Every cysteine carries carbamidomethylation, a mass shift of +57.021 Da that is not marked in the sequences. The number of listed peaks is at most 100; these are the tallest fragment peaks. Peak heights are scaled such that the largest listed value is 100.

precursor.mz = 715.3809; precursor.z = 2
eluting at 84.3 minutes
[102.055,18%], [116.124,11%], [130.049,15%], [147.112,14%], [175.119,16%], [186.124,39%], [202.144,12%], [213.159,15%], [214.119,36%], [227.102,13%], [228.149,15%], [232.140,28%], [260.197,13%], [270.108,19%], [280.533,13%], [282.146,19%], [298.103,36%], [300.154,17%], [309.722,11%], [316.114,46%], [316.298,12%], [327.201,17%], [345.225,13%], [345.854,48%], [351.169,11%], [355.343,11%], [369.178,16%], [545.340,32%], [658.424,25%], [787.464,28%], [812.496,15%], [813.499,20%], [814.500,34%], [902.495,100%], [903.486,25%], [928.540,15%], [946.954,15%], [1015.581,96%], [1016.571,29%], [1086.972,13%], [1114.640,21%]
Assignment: EGEVLDELSLLGR
Confidence in the match: 99%
Molecular formula: C61H104N16O23; Calculated mass: 1428.7460 Da; Matched intensity: 47%; Bond coverage: 9 of 12; Protein's organism: Homo sapiens; Neutral mass: 1428.747 Da
Fragment matches: {"y8+": 902.495, "y9+": 1015.581, "b3+": 316.114, "b3-H2O+": 298.103, "y5+": 545.340, "y2+": 232.140, "y7+": 787.464, "y6+": 658.424, "y10+": 1114.640, "a1+": 102.055, "y1+": 175.119, "int(VL)": 213.159, "y3+": 345.225}

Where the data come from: Sampled organism(s): Homo sapiens. Recorded for this sample: strain: VCaP; material: prostate cancer cell line. The proteins underwent trypsin digestion. These are HCD spectra acquired on Q Exactive Plus.